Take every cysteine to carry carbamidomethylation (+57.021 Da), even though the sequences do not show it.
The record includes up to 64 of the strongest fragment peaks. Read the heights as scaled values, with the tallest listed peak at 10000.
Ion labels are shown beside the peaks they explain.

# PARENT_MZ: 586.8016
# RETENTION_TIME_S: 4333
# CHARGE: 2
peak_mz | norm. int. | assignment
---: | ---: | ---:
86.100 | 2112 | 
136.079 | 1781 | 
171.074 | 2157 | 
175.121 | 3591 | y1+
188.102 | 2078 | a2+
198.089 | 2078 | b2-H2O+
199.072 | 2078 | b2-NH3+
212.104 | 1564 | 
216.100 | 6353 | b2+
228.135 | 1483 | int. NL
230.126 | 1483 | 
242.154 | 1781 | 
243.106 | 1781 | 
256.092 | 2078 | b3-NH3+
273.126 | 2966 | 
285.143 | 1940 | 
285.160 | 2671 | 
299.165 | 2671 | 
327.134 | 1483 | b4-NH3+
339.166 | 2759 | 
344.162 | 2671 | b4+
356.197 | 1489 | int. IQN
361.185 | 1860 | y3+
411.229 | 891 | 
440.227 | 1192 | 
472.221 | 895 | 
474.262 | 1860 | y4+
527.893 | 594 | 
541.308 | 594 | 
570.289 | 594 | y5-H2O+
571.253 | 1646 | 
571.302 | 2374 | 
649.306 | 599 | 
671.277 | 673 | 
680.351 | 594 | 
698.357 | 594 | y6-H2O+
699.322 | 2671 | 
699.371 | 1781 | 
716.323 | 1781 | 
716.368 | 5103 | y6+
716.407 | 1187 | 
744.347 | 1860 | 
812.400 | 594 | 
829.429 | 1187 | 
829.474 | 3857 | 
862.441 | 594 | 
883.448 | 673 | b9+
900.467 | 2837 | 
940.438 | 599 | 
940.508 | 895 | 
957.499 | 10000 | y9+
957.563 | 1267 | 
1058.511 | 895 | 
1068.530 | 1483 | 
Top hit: NTGAIQNLADR
Confidence: favoured, 65%
Competing matches: NTGALQNLADR (outside chance, 35%)
I/L variants: identical fragment masses.
Precursor neutral mass: 1171.589 Da

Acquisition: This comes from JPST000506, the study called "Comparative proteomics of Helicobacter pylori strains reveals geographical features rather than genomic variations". The study profiles the whole proteomes of 7 Helicobacter pylori strains by LC-MS/MS. It searches the data against a non-redundant tryptic peptide database built from 52 sequenced H. pylori genomes, so that strains without a sequenced genome can also be analysed. Strains are clustered by proteome profile and compared with genome-based clustering, and phosphorylation sites are identified. Experimental condition: organism: Helicobacter pylori. Proteins were subjected to digestion with trypsin.